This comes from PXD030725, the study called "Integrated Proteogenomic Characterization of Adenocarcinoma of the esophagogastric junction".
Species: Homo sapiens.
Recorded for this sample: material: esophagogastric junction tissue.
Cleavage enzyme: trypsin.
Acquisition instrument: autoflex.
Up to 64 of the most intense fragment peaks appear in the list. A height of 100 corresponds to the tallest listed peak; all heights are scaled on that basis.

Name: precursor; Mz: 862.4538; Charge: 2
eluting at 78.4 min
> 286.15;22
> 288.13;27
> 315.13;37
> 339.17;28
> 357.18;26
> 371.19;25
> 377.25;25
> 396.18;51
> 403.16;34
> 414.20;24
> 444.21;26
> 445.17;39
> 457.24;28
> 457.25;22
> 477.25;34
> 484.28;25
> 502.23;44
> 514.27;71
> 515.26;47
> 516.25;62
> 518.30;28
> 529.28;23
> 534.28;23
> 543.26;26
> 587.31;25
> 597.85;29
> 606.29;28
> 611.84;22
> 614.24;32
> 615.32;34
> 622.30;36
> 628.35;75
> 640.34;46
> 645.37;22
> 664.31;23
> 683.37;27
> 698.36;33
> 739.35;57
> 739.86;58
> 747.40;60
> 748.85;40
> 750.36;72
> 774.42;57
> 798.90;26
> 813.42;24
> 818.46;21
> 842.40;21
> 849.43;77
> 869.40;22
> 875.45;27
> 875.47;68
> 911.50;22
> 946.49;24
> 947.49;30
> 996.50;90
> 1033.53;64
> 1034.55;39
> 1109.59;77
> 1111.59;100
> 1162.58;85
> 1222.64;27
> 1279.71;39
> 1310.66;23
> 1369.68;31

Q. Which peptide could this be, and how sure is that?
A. VMVN(deam)GILFVQYFHR
Confidence: 98%
Alternatives: n/a

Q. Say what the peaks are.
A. 622.30 [y4], 750.36 [y5], 849.43 [y6], 996.50 [y7], 1109.59 [y8], 611.84 [y9(2+)], 1279.71 [y10], 640.34 [y10(2+)], 747.40 [y12(2+)], 502.23 [b5], 615.32 [b6], 875.47 [b8]

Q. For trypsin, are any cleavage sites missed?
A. No missed sites.

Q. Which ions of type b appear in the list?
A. b5, b6 and b8.

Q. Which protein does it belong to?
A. Galectin-9 (LGALS9, O00182), residues 112 to 125.